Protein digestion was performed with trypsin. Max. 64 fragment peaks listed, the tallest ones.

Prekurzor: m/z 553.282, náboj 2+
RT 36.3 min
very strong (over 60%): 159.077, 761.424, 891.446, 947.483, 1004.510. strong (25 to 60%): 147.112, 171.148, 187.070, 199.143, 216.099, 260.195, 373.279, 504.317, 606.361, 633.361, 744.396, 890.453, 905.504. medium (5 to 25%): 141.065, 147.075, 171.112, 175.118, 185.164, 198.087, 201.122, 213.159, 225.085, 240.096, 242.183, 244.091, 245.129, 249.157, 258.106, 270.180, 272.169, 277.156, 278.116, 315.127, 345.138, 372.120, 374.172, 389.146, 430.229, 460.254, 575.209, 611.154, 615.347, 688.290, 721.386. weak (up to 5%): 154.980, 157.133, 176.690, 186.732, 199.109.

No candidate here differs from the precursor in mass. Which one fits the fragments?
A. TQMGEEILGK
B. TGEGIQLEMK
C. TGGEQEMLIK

C, that is, TGGEQEMLIK. Looking at matched b and y ions, we get 2 for A, 6 for B and 12 for C.

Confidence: secure
Peak identities:
* 141.07 = b2-18
* 147.11 = y1
* 159.08 = b2
* 187.07 = internal-GE
* 198.09 = b3-18
* 216.10 = b3
* 240.10 = internal-EQ-18
* 242.18 = y2-18
* 244.09 = internal-GGE
* 245.13 = internal-ML
* 258.11 = internal-EQ
* 260.20 = y2
* 315.13 = internal-GEQ
* 345.14 = b4
* 373.28 = y3
* 374.17 = internal-EML
* 389.15 = internal-QEM
* 504.32 = y4
* 615.35 = y5-18
* 633.36 = y5
* 744.40 = y6-17
* 761.42 = y6
* 890.45 = y7
* 947.48 = y8
* 1004.51 = y9
Probable second peptide in the scan: VVALDPSFKK, 2+, precursor 552.33. Ions: b2 199.14, b3 270.18, y5 606.36, y6 721.39, y8 905.50